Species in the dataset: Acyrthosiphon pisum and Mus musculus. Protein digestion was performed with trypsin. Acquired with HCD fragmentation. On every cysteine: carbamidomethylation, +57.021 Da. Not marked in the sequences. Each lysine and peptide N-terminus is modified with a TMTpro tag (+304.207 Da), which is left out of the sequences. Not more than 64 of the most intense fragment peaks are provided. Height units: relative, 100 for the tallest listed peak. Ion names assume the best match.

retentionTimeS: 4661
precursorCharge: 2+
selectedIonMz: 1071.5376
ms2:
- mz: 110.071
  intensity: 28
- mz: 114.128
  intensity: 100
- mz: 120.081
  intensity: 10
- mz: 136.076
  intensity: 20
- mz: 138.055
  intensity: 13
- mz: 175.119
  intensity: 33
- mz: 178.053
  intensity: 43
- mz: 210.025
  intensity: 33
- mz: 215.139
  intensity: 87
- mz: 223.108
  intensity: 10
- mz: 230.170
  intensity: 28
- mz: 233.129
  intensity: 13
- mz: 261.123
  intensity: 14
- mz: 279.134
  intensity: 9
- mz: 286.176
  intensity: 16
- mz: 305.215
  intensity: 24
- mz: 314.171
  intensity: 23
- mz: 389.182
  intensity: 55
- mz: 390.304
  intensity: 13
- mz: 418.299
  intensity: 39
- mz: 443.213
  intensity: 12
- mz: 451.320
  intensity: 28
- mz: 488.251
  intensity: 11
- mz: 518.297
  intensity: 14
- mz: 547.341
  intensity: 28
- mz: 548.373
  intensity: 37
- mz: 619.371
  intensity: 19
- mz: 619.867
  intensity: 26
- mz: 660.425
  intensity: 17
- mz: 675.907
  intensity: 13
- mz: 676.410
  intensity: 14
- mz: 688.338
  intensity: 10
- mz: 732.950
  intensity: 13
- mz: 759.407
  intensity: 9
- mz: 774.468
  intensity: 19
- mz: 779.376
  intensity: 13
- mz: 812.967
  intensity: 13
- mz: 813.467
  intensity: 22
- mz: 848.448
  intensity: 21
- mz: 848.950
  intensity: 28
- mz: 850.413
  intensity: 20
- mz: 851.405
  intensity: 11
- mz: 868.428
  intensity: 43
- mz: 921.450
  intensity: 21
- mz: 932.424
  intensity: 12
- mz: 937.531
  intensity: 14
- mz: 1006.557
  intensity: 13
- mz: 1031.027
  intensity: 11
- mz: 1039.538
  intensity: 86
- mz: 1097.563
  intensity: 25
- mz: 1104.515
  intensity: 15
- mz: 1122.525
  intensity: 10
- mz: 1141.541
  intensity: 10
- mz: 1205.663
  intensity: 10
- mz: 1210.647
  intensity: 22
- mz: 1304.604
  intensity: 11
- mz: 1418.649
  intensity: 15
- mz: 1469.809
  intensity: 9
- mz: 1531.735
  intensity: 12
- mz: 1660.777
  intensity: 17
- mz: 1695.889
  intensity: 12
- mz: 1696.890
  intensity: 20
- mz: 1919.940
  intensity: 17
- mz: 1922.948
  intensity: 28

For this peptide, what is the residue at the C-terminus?
R, arginine.

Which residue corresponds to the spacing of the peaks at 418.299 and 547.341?
That is a gap of 129.042, so it matches glutamate (E) (residue mass 129.043).

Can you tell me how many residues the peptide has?
Residue count: 16.

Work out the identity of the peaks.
{"imm(Y)": 136.076, "y1": 175.119, "tag ion": 305.215, "a1": 390.304, "b1": 418.299, "b2": 547.341, "b3": 660.425, "y7": 688.338, "b4": 774.468, "y9-CH4SO": 868.428, "y9": 932.424, "b5": 937.531, "precursor-CH4SO²⁺": 1039.538, "b6": 1097.563, "y11-CH4SO": 1141.541, "b7": 1210.647, "y12-CH4SO": 1304.604, "y13-CH4SO": 1418.649, "y14-CH4SO": 1531.735, "y15-CH4SO": 1660.777}

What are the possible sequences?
{"LELNYCIPM(ox)GVQGGDR": "very high"}

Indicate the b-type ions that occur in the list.
b1, b2, b3, b4, b5, b6 and b7.

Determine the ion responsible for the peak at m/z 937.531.
It is b5 at m/z 937.531: the first 5 residues (LELNY), charge 1+.

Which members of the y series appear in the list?
y1, y7 and y9.